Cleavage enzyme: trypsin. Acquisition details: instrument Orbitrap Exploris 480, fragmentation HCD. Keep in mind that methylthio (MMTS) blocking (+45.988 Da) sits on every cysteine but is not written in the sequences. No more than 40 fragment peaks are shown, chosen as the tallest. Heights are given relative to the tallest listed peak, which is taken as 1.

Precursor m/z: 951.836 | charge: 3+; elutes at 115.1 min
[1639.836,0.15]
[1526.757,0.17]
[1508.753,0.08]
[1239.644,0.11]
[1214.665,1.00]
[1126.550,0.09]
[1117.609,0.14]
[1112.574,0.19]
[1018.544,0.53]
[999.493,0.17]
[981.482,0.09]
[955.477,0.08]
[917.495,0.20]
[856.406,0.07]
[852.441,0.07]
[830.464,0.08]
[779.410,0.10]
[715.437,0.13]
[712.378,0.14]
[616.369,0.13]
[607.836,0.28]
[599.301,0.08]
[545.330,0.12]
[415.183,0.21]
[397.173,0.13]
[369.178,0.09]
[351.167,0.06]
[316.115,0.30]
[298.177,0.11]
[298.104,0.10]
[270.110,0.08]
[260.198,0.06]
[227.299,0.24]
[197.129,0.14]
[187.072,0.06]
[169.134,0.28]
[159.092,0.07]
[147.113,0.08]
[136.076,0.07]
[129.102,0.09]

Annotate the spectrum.
147.113 -> y1 +K, 260.198 -> y2 +L, 545.330 -> y5 +GEV, 616.369 -> y6 +A, 715.437 -> y7 +V, 830.464 -> y8 +D, 917.495 -> y9 +S, 1018.544 -> y10 +T, 1117.609 -> y11 +V, 1214.665 -> y12 +P, 607.836 -> y12 2+, 187.072 -> b2 +EG, 316.115 -> b3 +Q(deam), 415.183 -> b4 +V, 1126.550 -> b10, 1239.644 -> b11 +L, 1526.757 -> b14 +GTE, 1639.836 -> b15 +L, 129.102 -> y1-H2O, 298.104 -> b3-H2O, 397.173 -> b4-H2O, 1508.753 -> b14-H2O, 169.134 -> PV-CO internal, 197.129 -> PV internal, 298.177 -> PVT internal, 599.301 -> PVTSDV internal, 136.076 -> immonium Y

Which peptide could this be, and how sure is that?
EGQ(deam)VIGYLHQLGTELPVTSDVAGEVLK
How sure: 98%
Competing matches: none found

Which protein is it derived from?
tRNA (guanine(37)-N1)-methyltransferase (AT9943_LOCUS13765, A0A7G2ERT9), residues 716 to 742; number of other genes with the same peptide: 2.

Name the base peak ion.
The peak at m/z 1214.665 belongs to y12, i.e. the last 12 residues (PVTSDVAGEVLK), charge 1+.